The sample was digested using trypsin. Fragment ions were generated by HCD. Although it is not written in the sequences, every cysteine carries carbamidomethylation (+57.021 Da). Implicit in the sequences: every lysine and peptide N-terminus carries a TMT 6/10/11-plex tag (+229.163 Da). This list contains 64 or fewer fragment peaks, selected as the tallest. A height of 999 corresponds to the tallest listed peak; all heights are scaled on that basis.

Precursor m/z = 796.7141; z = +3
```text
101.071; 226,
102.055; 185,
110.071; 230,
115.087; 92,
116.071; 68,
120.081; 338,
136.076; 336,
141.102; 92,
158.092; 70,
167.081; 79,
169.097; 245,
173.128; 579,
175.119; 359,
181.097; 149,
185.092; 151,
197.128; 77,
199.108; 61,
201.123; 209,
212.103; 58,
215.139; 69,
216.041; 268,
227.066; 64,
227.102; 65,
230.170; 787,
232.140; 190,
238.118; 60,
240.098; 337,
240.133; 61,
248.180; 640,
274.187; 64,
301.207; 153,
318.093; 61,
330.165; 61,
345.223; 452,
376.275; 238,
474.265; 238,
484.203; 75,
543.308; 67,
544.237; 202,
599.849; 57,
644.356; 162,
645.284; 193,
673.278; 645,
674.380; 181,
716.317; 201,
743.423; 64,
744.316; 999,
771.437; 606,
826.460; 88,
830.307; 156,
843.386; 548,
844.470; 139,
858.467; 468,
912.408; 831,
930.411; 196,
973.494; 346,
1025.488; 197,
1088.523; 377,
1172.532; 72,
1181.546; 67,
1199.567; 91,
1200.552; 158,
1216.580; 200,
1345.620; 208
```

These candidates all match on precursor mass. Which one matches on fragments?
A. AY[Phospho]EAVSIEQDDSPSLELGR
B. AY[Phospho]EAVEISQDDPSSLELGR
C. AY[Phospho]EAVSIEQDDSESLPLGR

The answer is A. Matches among the b and y ions: 18 for A, 15 for B and 16 for C.

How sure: firm, 99%
Assignments:
m/z 101.071: imm Q
m/z 102.055: imm E
m/z 136.076: imm Y
m/z 158.092: y(1)-NH3+
m/z 167.081: internal SP-H2O
m/z 173.128: internal SI-CO
m/z 175.119: y(1)+
m/z 185.092: internal SP
m/z 201.123: internal SI
m/z 216.041: imm Y(ph)
m/z 230.170: cleaved tag
m/z 232.140: y(2)+
m/z 301.207: b(1)+
m/z 318.093: internal DDS
m/z 330.165: internal SIE
m/z 345.223: y(3)+
m/z 474.265: y(4)+
m/z 544.237: b(2)+
m/z 645.284: a(3)+
m/z 673.278: b(3)+
m/z 674.380: y(6)+
m/z 716.317: a(4)+
m/z 744.316: b(4)+
m/z 771.437: y(7)+
m/z 843.386: b(5)+
m/z 858.467: y(8)+
m/z 912.408: b(6)-H2O+
m/z 930.411: b(6)+
m/z 973.494: y(9)+
m/z 1025.488: b(7)-H2O+
m/z 1088.523: y(10)+
m/z 1172.532: b(8)+
m/z 1216.580: y(11)+
m/z 1345.620: y(12)+